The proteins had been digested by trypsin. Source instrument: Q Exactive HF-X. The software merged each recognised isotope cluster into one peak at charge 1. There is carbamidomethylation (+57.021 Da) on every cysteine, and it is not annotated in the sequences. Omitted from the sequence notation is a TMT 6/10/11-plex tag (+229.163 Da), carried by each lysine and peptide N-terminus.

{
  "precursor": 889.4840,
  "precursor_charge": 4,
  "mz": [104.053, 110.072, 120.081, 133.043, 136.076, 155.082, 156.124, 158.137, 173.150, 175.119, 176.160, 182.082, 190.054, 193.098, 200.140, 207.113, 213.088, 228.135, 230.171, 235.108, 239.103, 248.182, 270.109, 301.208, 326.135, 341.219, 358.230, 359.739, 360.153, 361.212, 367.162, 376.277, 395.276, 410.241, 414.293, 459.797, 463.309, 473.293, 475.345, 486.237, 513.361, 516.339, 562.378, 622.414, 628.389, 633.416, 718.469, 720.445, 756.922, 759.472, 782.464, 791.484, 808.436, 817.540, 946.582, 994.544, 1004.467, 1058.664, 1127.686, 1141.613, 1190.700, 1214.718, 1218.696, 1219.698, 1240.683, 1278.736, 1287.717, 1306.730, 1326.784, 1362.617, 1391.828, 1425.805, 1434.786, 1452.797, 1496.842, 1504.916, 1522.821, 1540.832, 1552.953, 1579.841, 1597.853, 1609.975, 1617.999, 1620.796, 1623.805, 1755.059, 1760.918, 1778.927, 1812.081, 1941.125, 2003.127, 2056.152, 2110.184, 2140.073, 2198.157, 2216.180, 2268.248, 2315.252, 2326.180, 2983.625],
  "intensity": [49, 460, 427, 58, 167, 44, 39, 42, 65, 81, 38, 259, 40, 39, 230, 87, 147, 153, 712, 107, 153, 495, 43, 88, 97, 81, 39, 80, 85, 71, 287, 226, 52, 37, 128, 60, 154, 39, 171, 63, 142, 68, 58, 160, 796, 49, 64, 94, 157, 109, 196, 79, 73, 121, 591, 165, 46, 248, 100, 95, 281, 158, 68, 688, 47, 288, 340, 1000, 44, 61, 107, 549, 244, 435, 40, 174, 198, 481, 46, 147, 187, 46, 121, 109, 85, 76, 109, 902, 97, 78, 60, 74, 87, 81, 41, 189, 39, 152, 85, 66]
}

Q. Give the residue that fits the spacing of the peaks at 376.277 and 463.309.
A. The step is 87.032; serine (S) has residue mass 87.032 and matches it.

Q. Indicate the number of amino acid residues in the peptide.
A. Residue count: 27.

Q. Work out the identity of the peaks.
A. 376.277: y1 +K, 463.309: y2 +S, 562.378: y3 +V, 633.416: y4 +A, 720.445: y5 +S, 791.484: y6 +A, 1391.828: y9 +KNE, 1504.916: y10 +L, 1617.999: y11 +I, 1755.059: y12 +H, 1812.081: y13 +G, 1941.125: y14 +E, 2056.152: y15 +D, 2216.180: y16 +C, 2315.252: y17 +V, 301.208: b1 +A, 414.293: b2 +L, 513.361: b3 +V, 628.389: b4 +D, 782.464: b6 +PG, 994.544: b8 +PD, 1141.613: b9 +F, 1240.683: b10 +V, 2198.157: y16-H2O, 270.109: internal DPG, 360.153: internal PDF, 367.162: internal DPGP, 110.072: Imm-H, 120.081: Imm-F, 133.043: Imm-C(cam), 230.171: tag ion

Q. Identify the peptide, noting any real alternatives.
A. ALVDPGPDFVVCDEGHILKNEASAVSK
Probability: 0.99

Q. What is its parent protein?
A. Transcriptional regulator ATRX (ATRX, P46100), residues 1707 to 1733.

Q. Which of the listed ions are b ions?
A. b1, b2, b3, b4, b6, b8, b9 and b10.

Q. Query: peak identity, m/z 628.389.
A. Assignment for m/z 628.389: b4, i.e. the first 4 residues (ALVD), charge 1+.

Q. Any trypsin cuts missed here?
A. Number missed: 1, directly after K19.